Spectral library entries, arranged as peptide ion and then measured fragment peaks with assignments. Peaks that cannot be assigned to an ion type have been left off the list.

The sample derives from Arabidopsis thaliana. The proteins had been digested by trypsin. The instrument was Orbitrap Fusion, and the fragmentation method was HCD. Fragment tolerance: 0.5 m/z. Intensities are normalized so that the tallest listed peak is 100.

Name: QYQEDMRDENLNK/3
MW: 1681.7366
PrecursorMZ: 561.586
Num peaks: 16
261.13 25 y2
264.10 19 a2
274.10 15 b2-H2O
292.17 11 b2
374.21 10 y3
403.21 20 b3-NH3
510.44 100 y8²⁺
555.89 71 p-H2O³⁺
567.94 29 y9²⁺
589.39 12 b9-H2O²⁺
623.51 15 y10-H2O²⁺
632.22 31 y10²⁺
646.26 84 b5-H2O or b10-H2O²⁺
696.51 56 y11²⁺
702.88 11 b11-H2O²⁺
777.78 12 y12²⁺
Reliability: 0.99

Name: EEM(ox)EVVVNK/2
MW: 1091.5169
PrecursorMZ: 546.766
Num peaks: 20
230.97 24 a2
241.14 16 b2-H2O
244.12 20 y2-NH3
259.04 19 b2
261.18 74 y2
360.19 92 y3
388.15 71 b3-H2O
389.17 18 b3-H2O iso1
417.97 20 y7²⁺
459.34 100 y4
460.25 25 y4 iso1
517.19 59 b4-H2O
518.22 17 b4-H2O iso1
537.62 20 p-H2O²⁺
540.31 16 y5-H2O
558.31 46 y5
616.22 22 b5-H2O
687.34 39 y6
834.44 22 y7
963.57 17 y8
Reliability: 0.99